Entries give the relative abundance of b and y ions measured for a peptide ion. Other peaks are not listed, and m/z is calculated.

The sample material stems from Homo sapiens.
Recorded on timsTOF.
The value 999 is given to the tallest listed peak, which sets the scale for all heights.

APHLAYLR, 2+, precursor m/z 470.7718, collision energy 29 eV
288.203	174	y_2
306.156	173	b_3
419.240	54	b_4
451.266	300	y_3
490.277	79	b_5
522.303	684	y_4
635.388	999	y_5
653.341	72	b_6
766.425	102	b_7
772.446	596	y_6
869.499	74	y_7

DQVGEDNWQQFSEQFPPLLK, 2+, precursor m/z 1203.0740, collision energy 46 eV
343.161	394	b_3
529.225	162	b_5
567.386	999	y_5
644.252	145	b_6
714.455	307	y_6
758.295	369	b_7
842.513	282	y_7
944.374	265	b_8
971.556	199	y_8
1058.588	166	y_9
1072.433	348	b_9
1200.492	294	b_10
1205.656	162	y_10
1333.715	323	y_11
1347.560	116	b_11
1563.635	303	b_13

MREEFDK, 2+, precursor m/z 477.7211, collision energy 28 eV
262.140	143	y_2
288.149	95	b_2
409.208	91	y_3
417.191	124	b_3
538.251	55	y_4
546.234	626	b_4
667.293	75	y_5
693.302	327	b_5
808.329	999	b_6
823.394	30	y_6

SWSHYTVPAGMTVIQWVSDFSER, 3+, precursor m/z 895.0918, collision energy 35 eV
304.162	479	y_2
391.194	495	y_3
513.238	371	y_8(2+)
609.274	751	b_11(2+)
653.289	347	y_5
659.798	719	b_12(2+)
709.332	991	b_13(2+)
740.321	454	y_6
765.874	999	b_14(2+)
829.903	809	b_15(2+)
839.389	751	y_7
861.389	396	b_7
958.442	371	b_8
1025.469	446	y_8
1086.500	256	b_10
1153.527	487	y_9
1162.062	471	y_20(2+)
1217.541	305	b_11
1266.611	421	y_10
1318.589	421	b_12

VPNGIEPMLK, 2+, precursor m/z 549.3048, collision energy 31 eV
260.197	677	y_2
368.193	309	b_4
481.277	458	b_5
488.290	722	y_4
610.320	187	b_6
617.333	728	y_5
730.417	999	y_6
787.438	438	y_7
838.413	251	b_8
901.481	503	y_8
951.497	271	b_9
998.534	522	y_9

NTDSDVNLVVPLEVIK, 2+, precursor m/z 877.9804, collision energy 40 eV
216.098	323	b_2
260.197	216	y_2
331.125	230	b_3
359.265	255	y_3
418.157	285	b_4
488.308	260	y_4
533.184	361	b_5
601.392	205	y_5
632.252	471	b_6
698.445	999	y_6
746.295	495	b_7
797.513	862	y_7
859.379	304	b_8
896.582	424	y_8
958.448	148	b_9
1009.666	312	y_9
1057.516	279	b_10
1123.708	515	y_10
1222.777	115	y_11
1337.804	120	y_12
1396.695	131	b_13
1424.836	205	y_13
1495.764	285	b_14
1539.863	131	y_14

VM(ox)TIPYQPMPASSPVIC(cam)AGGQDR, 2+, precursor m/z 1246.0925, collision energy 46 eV
461.243	940	b_4
721.359	397	b_6
763.315	536	y_7
849.417	257	b_7
1245.601	478	b_11
1246.584	999	y_12